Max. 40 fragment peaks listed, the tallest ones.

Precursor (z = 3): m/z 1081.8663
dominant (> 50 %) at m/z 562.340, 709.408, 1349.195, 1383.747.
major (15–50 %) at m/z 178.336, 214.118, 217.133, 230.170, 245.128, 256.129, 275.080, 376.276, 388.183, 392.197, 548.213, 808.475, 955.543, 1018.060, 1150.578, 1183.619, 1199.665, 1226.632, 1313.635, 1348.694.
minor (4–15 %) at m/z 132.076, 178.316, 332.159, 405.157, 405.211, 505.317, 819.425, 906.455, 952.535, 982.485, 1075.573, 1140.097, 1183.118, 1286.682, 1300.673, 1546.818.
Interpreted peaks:
376.276	y1 +K[+229.1629]
505.317	y2 +E
562.340	y3 +G
709.408	y4 +F
808.475	y5 +V
955.543	y6 +F
1199.665	y8 +PF
1383.747	y10 +PS
1546.818	y11 +Y
952.535	y12^2 +K[+229.1629]
1018.060	y13^2 +M
1075.573	y14^2 +D
1183.118	y16^2 +SQ
1226.632	y17^2 +S
1348.694	y19^2 +PF
388.183	b4
548.213	b5 +C[+57.0215]
256.129	b3-H2O
214.118	int(VN)
217.133	int(PF-CO)
245.128	int(PF)
275.080	int(NC[+57.0215])
332.159	int(PFS)
392.197	int(PFF)
405.157	int(C[+57.0215]PF)
230.170	intact tag
1183.619	y16^2 M+1
1349.195	y19^2 M+1
ID: SSVNC[+57.0215]PFSSQDMK[+229.1629]YPSPFFVFGEK[+229.1629]
Certainty: 99%
Modified residues: carbamidomethylation on C5, a TMT 6/10/11-plex tag on K13 and a TMT 6/10/11-plex tag on K24
Chemical formula: C143[13C]8H221N31[15N]2O42S2
Error: -1.6 ppm
Matched intensity: 83%
Bond coverage: 16 of 23
Protein match: ATP-dependent RNA helicase A (DHX9, Q08211)
Location: 1025-1048
Species: Homo sapiens
Measured neutral mass: 3242.577 Da

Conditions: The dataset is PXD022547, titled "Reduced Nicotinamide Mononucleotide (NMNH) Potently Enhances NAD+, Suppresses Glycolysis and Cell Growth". The sample originates from Homo sapiens. The sample: material: cultured cells. Proteins were cut into peptides with trypsin. Acquisition: HCD on Orbitrap Fusion Lumos.